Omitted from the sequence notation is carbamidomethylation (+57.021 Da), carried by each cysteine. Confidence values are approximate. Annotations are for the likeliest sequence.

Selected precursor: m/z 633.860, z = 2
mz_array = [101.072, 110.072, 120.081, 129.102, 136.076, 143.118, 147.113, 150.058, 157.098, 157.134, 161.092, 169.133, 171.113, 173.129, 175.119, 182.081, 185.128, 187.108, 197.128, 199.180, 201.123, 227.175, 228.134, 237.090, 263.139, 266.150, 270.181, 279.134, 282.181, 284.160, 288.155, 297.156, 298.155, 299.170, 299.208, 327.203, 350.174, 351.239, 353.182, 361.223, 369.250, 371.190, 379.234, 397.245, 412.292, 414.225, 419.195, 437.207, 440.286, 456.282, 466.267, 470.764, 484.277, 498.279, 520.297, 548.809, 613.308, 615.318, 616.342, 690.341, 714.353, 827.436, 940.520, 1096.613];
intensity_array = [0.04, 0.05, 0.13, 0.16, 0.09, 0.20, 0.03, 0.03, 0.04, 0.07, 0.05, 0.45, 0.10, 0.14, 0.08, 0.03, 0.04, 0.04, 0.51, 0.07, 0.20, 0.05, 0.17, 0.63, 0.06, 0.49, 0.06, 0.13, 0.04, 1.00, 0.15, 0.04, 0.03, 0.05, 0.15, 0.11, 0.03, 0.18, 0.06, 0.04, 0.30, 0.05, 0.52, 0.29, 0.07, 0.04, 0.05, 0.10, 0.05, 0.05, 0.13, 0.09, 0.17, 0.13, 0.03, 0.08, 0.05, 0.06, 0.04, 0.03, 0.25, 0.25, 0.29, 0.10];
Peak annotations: 110.072 -> Imm-H, 143.118 -> a2, 171.113 -> b2, 175.119 -> y1, 228.134 -> b3, 270.181 -> internal-IGV, 299.208 -> a4, 327.203 -> b4, 361.223 -> y3, 412.292 -> a5, 414.225 -> y7 2+, 440.286 -> b5, 470.764 -> y8 2+, 498.279 -> y4, 520.297 -> y9 2+, 548.809 -> y10 2+, 613.308 -> y5, 714.353 -> y6, 827.436 -> y7, 940.520 -> y8, 1096.613 -> y10
Leading candidate: GIGVLITDHSVR
Confidence: 0.99
Other contenders: nothing close
Modifications: none
Share of listed intensity explained: 26%
Bonds covered: 9 of 11
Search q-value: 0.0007
Precursor neutral mass: 1265.705 Da

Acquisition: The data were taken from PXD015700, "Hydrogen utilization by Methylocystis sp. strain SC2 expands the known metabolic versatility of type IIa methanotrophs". Source organism: Methylocystis hydrogenophila. Recorded for this sample: strain: SC2; material: cells. Protease: trypsin. Instrument used: Q Exactive.